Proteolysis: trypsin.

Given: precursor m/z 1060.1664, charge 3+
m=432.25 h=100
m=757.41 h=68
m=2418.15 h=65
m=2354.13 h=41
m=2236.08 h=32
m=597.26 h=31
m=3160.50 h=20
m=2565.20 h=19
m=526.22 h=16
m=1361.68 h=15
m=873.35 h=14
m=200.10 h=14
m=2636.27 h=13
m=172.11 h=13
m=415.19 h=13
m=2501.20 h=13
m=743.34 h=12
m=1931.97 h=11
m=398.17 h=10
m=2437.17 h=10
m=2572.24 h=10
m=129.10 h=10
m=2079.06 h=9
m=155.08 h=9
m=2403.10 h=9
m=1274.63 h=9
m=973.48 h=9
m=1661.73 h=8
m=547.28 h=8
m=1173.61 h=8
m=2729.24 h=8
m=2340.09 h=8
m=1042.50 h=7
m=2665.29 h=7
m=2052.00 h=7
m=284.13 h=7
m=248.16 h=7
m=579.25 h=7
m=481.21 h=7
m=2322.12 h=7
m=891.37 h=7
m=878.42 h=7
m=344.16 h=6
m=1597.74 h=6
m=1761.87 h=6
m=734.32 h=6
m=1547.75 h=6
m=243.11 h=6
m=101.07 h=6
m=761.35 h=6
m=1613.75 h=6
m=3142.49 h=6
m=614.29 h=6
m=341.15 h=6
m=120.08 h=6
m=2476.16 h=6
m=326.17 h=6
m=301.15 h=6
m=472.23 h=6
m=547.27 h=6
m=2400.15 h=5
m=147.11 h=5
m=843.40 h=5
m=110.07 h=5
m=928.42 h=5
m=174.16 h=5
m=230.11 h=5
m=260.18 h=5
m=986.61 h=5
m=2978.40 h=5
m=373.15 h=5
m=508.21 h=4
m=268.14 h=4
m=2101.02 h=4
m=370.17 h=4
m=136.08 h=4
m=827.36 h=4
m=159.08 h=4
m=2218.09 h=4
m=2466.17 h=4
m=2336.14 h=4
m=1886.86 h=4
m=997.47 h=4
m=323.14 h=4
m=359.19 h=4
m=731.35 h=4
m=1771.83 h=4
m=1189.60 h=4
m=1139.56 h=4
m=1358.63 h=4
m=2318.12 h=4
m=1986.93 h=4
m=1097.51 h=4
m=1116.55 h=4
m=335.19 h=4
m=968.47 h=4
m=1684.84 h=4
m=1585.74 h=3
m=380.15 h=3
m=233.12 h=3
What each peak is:
y4 432.25
y7 757.41
y21 2418.15
y21-CH4SO 2354.13
b7-NH3 597.26
y22 2565.20
b6-NH3 526.22
y13 1361.68
b2 200.10
y23 2636.27
a2 172.11
b5 415.19
y22-CH4SO 2501.20
b8-H2O 743.34
b5-NH3 398.17
y23-CH4SO 2572.24
y12 1274.63
y9 973.48
y11 1173.61
b25-H2O 2729.24
y10-H2O 1042.50
b3-NH3 284.13
y2 248.16
int TGGQ 344.16
int PQM[+15.9949]VFD 734.32
y14 1547.75
a1 101.07
b8 761.35
b15-H2O 1613.75
b7 614.29
b4-NH3 341.15
immonium F 120.08
b3 301.15
y5 547.27
y21-H2O 2400.15
immonium H 110.07
int PQM[+15.9949] 373.15
b17-H2O 1886.86
y3 335.19
b10-H2O 968.47
y15 1684.84
Top candidate: QATGGQAFPQM[+15.9949]VFDHWSTLSTDPLDPSTK, probability 99%
Mods: oxidation on M11 | Elemental formula: C140H208N36O47S | Calculated monoisotopic mass: 3177.4713 Da | Error: +1.9 ppm | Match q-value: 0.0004 | Order taken from the database: Q1-A2, P9-D14, L19-S20, T21-D22, P23-L24, T28-K29